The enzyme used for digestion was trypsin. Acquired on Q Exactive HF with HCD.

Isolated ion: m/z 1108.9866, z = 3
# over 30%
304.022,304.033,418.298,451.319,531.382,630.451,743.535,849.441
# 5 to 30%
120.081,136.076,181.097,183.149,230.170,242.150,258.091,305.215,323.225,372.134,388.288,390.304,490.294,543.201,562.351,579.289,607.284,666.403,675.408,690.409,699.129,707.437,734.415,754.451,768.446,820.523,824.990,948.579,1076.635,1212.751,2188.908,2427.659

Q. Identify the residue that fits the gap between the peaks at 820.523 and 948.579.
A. The difference is 128.056, which corresponds to glutamine (Q), residue mass 128.059.

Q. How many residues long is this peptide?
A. The peptide has 24 residues.

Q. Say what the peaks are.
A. 242.150 [internal-IQ], 305.215 [whole tag], 390.304 [a1], 418.298 [b1], 451.319 [y1], 531.382 [b2], 562.351 [y2-NH3], 607.284 [internal-PIDGSH], 630.451 [b3], 666.403 [b10-H2O^2], 675.408 [b10^2], 690.409 [y3-NH3], 707.437 [y3], 743.535 [b4], 768.446 [b11^2], 820.523 [y4], 824.990 [b12^2], 948.579 [y5], 1076.635 [y6], 1212.751 [b9]

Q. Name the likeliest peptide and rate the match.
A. (tmtpro)-LLVIPIDGSHWLSMLGVIQQLQQK(tmtpro), probability 0.99

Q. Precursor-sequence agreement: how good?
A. Error in ppm: +2.7 (calculated m/z 1108.9836).

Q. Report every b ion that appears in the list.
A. b1, b2, b3, b4, b9, b10, b11 and b12.

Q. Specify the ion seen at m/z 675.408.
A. The ion b10^2 gives the peak at m/z 675.408; it corresponds to the first 10 residues (LLVIPIDGSH), charge 2+.